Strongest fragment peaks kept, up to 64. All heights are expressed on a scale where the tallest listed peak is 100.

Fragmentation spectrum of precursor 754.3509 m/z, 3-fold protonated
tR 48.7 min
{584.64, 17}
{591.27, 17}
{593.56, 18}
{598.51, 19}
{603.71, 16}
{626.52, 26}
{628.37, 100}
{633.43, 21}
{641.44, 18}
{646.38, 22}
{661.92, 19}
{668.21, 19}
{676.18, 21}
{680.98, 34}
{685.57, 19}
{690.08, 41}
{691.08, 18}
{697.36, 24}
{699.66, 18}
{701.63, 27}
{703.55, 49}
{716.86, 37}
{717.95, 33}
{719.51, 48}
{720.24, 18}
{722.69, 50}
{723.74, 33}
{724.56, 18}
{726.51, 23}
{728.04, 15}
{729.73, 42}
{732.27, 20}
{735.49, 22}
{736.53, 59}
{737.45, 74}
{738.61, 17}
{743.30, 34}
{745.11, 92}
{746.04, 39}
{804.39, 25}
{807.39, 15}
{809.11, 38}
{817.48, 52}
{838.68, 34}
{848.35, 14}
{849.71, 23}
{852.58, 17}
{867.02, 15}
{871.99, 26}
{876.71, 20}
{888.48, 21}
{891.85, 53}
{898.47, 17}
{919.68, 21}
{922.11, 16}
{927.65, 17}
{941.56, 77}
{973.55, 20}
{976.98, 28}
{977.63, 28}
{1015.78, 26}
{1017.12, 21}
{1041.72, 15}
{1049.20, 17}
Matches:
1) [Carbamidomethyl]-NHAVVC[Carbamidomethyl]QGC[Carbamidomethyl]HNAIDPEVQR (confidence 0.45)
2) NH[Carbamidomethyl]AVVC[Carbamidomethyl]QGC[Carbamidomethyl]HNAIDPEVQR (confidence 0.30)
Labelled peaks, taking the likeliest candidate: 628.37 -> y(5)+ | 703.55 -> b(12)++ | 743.30 -> y(6)+ | 817.48 -> b(14)++ | 848.35 -> b(7)-H2O+ | 891.85 -> y(15)++ | 927.65 -> y(8)+ | 941.56 -> y(16)++ | 976.98 -> y(17)++

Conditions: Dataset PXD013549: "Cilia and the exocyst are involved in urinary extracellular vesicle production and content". Species sampled: Canis lupus familiaris. Enzyme used for proteolysis: trypsin. The instrument used was LTQ Orbitrap Elite. Low-resolution MS/MS; allow 0.5 m/z on fragment masses.